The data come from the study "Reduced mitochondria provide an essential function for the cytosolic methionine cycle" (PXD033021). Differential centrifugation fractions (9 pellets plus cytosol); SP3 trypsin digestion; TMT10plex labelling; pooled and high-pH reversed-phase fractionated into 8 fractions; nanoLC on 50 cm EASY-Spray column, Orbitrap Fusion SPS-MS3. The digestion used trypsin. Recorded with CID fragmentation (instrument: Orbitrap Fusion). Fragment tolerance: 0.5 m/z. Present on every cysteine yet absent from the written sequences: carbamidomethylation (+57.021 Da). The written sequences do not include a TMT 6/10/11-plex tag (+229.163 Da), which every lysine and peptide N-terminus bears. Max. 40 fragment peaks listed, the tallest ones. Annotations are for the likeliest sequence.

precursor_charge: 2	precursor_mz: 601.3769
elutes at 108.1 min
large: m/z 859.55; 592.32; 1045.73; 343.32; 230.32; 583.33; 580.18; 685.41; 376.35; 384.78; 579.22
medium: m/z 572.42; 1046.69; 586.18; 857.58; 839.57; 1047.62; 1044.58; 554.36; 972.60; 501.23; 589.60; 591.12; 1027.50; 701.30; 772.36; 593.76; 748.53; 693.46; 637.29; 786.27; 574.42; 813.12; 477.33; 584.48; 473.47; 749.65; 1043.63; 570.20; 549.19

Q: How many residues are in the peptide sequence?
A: Peptide length = 10 residues.

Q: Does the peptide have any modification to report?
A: Negative.

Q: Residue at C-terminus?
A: Arginine, written R.

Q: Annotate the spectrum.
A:
b1	343.32
a3	473.47
b3	501.23
b4-H2O	554.36
b4	572.42
prec-H2O^2	592.32
b5	685.41
y7	701.30
y8	772.36
b7-H2O	839.57
b7	857.58
y9	859.55
b9	1027.50

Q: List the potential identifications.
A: LSAALTALGR, probability 99%

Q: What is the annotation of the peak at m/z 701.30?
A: The peak at m/z 701.30 is y7: the last 7 residues (ALTALGR), charge 1+.

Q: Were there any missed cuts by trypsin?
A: None.

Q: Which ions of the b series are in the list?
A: b1, b3, b4, b5, b7 and b9.